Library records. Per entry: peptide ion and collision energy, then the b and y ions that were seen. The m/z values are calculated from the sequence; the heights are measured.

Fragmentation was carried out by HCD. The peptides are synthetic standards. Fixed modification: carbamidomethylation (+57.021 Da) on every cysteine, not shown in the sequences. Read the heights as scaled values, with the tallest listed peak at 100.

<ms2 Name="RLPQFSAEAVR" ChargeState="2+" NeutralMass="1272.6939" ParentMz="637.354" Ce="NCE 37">
<MZ>175.119 270.192 274.187 345.224 365.206 465.246 474.267 495.304 500.764 502.762 545.304 632.336 642.372 729.404 779.405 800.441 907.463 929.484 1000.521 1004.516 1099.589 1117.600</MZ>
<height>78 20 4 35 5 6 3 10 1 14 7 16 7 9 30 16 13 51 33 100 13 28</height>
<ion>"y_1" "b_2" "y_2" "y_3" "b_6 2+" "b_8 2+" "y_4" "b_4" "b_9 2+" "y_9 2+" "y_5" "y_6" "b_5" "b_6" "y_7" "b_7" "y_8" "b_8" "b_9" "y_9" "b_10" "y_10"</ion>
</ms2>

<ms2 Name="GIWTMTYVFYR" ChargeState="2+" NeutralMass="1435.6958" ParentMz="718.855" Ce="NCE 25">
<MZ>171.113 175.119 338.182 357.192 458.240 485.251 584.319 589.280 633.802 690.328 747.382 848.430 952.460 979.471 1080.518 1266.598</MZ>
<height>11 6 13 17 23 31 30 4 41 5 43 100 2 89 94 29</height>
<ion>"b_2" "y_1" "y_2" "b_3" "b_4" "y_3" "y_4" "b_5" "y_9 2+" "b_6" "y_5" "y_6" "b_8" "y_7" "y_8" "y_9"</ion>
</ms2>

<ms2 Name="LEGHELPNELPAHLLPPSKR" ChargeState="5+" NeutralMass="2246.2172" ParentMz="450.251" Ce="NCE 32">
<MZ>175.119 243.134 244.153 283.632 292.679 303.214 316.531 372.561 390.246 437.214 445.722 474.293 487.299 509.811 510.243 523.635 558.338 566.257 584.352 614.880 679.341 697.436 736.423 776.394 810.520 890.437 947.578 1018.616 1115.668</MZ>
<height>16 5 2 4 24 4 2 5 11 19 3 18 29 5 3 1 35 35 100 7 16 35 5 2 23 4 2 1 3</height>
<ion>"y_1" "b_2" "y_4 2+" "b_5 2+" "y_5 2+" "y_2" "y_8 3+" "y_10 3+" "y_3" "b_4" "b_8 2+" "y_8 2+" "y_4" "y_9 2+" "b_9 2+" "y_14 3+" "y_10 2+" "b_5" "y_5" "y_11 2+" "b_6" "y_6" "y_13 2+" "b_7" "y_7" "b_8" "y_8" "y_9" "y_10"</ion>
</ms2>

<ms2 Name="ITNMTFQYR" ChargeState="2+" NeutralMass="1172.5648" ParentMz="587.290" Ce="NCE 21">
<MZ>175.119 215.139 329.182 338.182 460.222 466.241 480.224 530.748 561.270 613.309 714.357 845.397 959.440 1060.488</MZ>
<height>12 49 24 15 9 25 20 18 14 31 62 31 100 26</height>
<ion>"y_1" "b_2" "b_3" "y_2" "b_4" "y_3" "y_7 2+" "y_8 2+" "b_5" "y_4" "y_5" "y_6" "y_7" "y_8"</ion>
</ms2>

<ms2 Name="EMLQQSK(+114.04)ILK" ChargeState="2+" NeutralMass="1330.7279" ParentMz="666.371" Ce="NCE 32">
<MZ>147.113 260.197 261.090 373.281 374.174 479.788 502.233 536.330 601.850 615.419 702.451 830.509 958.568 1071.652</MZ>
<height>46 32 73 18 9 6 5 12 3 22 74 100 73 55</height>
<ion>"y_1" "y_2" "b_2" "y_3" "b_3" "y_7 2+" "b_4" "y_8 2+" "y_9 2+" "y_4" "y_5" "y_6" "y_7" "y_8"</ion>
</ms2>

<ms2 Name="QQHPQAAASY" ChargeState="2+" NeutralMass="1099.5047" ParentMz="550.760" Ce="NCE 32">
<MZ>182.081 257.124 269.113 310.151 340.150 345.670 381.188 394.183 416.707 491.236 619.295 690.332 707.336 761.369 832.406 919.438</MZ>
<height>90 2 100 5 6 22 31 28 10 3 6 14 5 31 45 18</height>
<ion>"y_1" "b_2" "y_2" "b_5 2+" "y_3" "b_6 2+" "b_7 2+" "b_3" "b_8 2+" "b_4" "b_5" "b_6" "y_7" "b_7" "b_8" "b_9"</ion>
</ms2>